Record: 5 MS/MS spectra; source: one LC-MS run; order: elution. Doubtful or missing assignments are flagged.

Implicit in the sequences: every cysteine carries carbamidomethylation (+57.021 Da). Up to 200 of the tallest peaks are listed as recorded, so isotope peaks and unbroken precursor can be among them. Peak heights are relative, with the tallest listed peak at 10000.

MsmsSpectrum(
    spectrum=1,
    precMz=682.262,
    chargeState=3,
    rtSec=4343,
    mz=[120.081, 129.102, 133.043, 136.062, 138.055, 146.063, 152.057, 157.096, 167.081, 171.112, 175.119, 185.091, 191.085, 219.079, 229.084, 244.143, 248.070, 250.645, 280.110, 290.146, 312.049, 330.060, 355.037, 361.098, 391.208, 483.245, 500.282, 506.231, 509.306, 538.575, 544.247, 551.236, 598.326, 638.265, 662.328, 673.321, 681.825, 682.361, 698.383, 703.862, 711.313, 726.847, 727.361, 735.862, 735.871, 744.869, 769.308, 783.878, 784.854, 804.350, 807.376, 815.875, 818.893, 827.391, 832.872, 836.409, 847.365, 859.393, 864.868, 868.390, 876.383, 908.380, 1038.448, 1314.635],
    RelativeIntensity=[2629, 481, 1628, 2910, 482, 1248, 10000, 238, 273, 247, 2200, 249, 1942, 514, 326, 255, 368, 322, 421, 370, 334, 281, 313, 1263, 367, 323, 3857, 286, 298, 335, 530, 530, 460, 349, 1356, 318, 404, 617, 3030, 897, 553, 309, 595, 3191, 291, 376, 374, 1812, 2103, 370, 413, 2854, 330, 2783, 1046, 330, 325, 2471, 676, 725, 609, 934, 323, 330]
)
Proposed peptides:
#1 MSCFSRPS(+79.97)M(+15.99)S(+79.97)PTPLDR - moderate, 80%
#2 MSCFS(+79.97)RPSM(+15.99)S(+79.97)PTPLDR - very low, 10%
#3 MSCFSRPSM(+15.99)S(+79.97)PT(+79.97)PLDR - very low, 5%
These differ only in where the modification sits.
Source protein: Serine/arginine repetitive matrix protein 2 (SRRM2, Q9UQ35)
Peak identities (top candidate): 120.081 = Imm-F; 133.043 = Imm-C(cam); 175.119 = y1; 191.085 = a2; 219.079 = b2; 250.645 = y4^2+; 290.146 = y2; 361.098 = b3-H2O; 391.208 = internal FSR; 500.282 = y4; 551.236 = internal CFSR; 698.383 = y6; 711.313 = y12-H3PO4^2+; 769.308 = b6; 784.854 = y13-H3PO4^2+; 847.365 = y7-H2O; 864.868 = y14-H3PO4^2+; 908.380 = y15-H3PO4^2+

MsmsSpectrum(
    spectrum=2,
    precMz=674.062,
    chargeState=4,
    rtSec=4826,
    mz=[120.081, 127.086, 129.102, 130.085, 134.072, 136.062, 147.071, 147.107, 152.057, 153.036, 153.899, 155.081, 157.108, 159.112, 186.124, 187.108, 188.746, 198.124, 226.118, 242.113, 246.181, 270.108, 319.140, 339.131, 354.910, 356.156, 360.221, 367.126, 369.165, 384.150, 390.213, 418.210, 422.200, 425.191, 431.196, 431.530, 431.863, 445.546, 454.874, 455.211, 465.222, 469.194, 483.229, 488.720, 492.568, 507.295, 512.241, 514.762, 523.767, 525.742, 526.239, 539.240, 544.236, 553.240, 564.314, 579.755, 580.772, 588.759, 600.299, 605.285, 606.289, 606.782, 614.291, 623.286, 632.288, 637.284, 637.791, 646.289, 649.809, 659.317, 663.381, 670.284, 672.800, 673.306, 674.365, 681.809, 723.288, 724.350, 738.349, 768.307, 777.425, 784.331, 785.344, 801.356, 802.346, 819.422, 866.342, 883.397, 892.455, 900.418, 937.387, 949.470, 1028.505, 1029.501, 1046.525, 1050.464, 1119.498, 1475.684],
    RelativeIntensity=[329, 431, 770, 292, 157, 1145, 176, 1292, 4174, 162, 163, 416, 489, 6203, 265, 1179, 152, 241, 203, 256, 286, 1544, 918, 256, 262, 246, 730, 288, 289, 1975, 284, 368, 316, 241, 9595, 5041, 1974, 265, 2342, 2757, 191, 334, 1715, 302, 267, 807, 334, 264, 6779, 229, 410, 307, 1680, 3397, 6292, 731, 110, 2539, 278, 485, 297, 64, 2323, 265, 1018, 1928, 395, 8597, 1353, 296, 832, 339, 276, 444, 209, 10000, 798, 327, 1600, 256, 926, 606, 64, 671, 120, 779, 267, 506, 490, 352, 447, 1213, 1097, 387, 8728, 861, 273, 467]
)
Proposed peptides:
#1 LMYEHNLQRTACNM(+15.99)TYGSFGGVK - low, 45%
#2 LM(+15.99)YEHNLQRTACNMTYGSFGGVK - very low, 15%
These differ only in where the modification sits.
Peak identities (top candidate): 120.081 = Imm-F; 129.102 = y1-H2O; 130.085 = y1-NH3; 246.181 = y2; 360.221 = y4; 507.295 = y5; 579.755 = y11-H2O^2+; 883.397 = b7-H2O; 1050.464 = b17^2+

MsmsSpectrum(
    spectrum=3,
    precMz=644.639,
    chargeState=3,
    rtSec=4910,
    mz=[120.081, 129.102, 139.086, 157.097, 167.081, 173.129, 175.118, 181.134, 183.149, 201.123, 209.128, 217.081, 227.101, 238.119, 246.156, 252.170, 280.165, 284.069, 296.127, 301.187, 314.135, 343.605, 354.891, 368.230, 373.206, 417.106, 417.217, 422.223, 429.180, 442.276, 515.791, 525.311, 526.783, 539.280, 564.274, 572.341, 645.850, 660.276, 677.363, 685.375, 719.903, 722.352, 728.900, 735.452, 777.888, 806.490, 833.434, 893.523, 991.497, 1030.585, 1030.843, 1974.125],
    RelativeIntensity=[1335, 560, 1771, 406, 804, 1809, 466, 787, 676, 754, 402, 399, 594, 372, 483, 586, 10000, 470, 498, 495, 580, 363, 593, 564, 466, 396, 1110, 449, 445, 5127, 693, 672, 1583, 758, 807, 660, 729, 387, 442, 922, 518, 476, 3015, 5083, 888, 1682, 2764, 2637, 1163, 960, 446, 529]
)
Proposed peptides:
#1 S(+79.97)PISPELHSAPLT(+79.97)PVAR - very high, 99%
PTMs: phosphorylation on S1 and phosphorylation on T13
Source protein: KAT8 regulatory NSL complex subunit 1 (KANSL1, Q7Z3B3)
Peak identities: 167.081 = b2-H3PO4; 173.129 = internal IS-CO; 175.118 = y1; 201.123 = internal IS; 227.101 = internal PE; 246.156 = y2; 280.165 = b3-H3PO4; 296.127 = internal SPE-H2O; 314.135 = internal SPE; 368.230 = y7-H3PO4^2+; 417.217 = y7^2+; 422.223 = b8-H3PO4^2+; 442.276 = y4; 515.791 = y10-H3PO4^2+; 525.311 = y5-H3PO4; 564.274 = internal PELHS; 572.341 = y11-H3PO4^2+; 685.375 = y13-H3PO4^2+; 728.900 = y14-H3PO4^2+; 735.452 = y7-H3PO4; 777.888 = y14^2+; 806.490 = y8-H3PO4; 833.434 = y7; 893.523 = y9-H3PO4; 991.497 = y9; 1030.585 = y10-H3PO4

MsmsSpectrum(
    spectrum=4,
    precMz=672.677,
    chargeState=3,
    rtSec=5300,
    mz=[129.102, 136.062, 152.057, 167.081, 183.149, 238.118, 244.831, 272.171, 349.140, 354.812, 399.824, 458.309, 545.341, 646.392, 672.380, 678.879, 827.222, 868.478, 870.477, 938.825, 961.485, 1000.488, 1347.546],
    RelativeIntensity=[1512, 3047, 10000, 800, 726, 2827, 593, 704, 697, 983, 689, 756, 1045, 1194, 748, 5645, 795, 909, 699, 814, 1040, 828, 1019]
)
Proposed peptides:
#1 GGS(+79.97)PAPLPAKVDEATSGLIR - high, 90%
PTMs: phosphorylation on S3
Source protein: BRD4-interacting chromatin-remodeling complex-associated protein (BICRA, Q9NZM4)
Peak identities: 458.309 = y4; 545.341 = y5; 646.392 = y6; 678.879 = y13^2+

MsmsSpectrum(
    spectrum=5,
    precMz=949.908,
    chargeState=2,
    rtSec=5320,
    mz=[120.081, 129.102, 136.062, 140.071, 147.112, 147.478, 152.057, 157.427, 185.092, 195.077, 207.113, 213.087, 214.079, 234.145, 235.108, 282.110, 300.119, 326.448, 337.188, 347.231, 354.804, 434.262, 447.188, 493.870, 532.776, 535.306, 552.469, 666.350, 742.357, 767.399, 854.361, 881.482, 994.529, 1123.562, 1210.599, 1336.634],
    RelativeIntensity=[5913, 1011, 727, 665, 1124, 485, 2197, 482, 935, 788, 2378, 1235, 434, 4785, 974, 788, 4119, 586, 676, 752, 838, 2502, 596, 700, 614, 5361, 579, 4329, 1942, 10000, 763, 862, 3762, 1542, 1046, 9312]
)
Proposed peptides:
#1 ETSFGS(+79.97)SENITMTSLSK - high, 95%
PTMs: phosphorylation on S6
Source protein: Synergin gamma (SYNRG, Q9UMZ2)
Peak identities: 120.081 = Imm-F; 129.102 = y1-H2O; 147.112 = y1; 207.113 = internal SF-CO; 213.087 = b2-H2O; 234.145 = y2; 235.108 = internal SF; 300.119 = b3-H2O; 347.231 = y3; 434.262 = y4; 447.188 = b4-H2O; 535.306 = y5; 666.350 = y6; 742.357 = y14-H3PO4^2+; 767.399 = y7; 994.529 = y9; 1123.562 = y10; 1210.599 = y11; 1336.634 = y13-H3PO4

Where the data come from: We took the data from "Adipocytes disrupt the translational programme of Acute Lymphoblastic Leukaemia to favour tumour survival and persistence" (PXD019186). The specimen is from Homo sapiens. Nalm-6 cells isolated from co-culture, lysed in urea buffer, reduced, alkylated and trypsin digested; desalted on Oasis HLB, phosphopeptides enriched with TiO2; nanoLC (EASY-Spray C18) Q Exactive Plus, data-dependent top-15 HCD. Experimental condition: strain: Nalm-6; material: leukaemia cells isolated from co-culture; health: acute lymphoblastic leukaemia; medium: RPMI 1640 with 10% FBS; extract: phosphopeptides (TiO2 enrichment). Peptides were produced with trypsin as the protease.